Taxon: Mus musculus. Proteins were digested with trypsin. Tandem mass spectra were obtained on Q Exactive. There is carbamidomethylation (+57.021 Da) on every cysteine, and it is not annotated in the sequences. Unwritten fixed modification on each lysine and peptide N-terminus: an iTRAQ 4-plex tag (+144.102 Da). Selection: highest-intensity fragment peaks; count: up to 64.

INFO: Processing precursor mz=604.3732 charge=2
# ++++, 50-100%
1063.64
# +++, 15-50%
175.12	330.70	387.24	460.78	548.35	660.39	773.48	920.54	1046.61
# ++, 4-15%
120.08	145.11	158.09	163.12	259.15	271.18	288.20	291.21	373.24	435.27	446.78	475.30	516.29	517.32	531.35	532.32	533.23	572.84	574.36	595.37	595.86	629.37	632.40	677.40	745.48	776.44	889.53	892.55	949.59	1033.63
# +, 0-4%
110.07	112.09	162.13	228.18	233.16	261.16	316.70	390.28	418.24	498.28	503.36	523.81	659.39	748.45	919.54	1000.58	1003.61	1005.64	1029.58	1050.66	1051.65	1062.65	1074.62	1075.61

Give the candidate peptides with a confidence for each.
NKEIFLR (0.99)

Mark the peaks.
y1 (175.12) | y2 (288.20) | y3 (435.27) | y4 (548.35) | y5 (677.40) | y6 (949.59) | y6++ (475.30) | b1 (259.15) | b2 (531.35) | b3 (660.39) | b4 (773.48) | b4++ (387.24) | b5 (920.54) | b5++ (460.78) | b6 (1033.63) | b6++ (517.32) | y1-NH3 (158.09) | y2-NH3 (271.18) | y3-NH3 (418.24) | y5-H2O (659.39) | a2 (503.36) | a3 (632.40) | a4 (745.48) | a5 (892.55) | a6 (1005.64) | precursor-H2O++ (595.37) | precursor-NH3++ (595.86) | int(IF-CO) (233.16) | int(IF) (261.16) | R-NH3 immonium (112.09) | F immonium (120.08) | whole tag (145.11)

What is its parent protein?
Heat shock protein HSP 90-alpha (Hsp90aa1, P07901), residues 40 to 46; it is shared, with other genes numbering 2.

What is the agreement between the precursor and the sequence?
Error -0.8 ppm vs. calculated m/z 604.3737.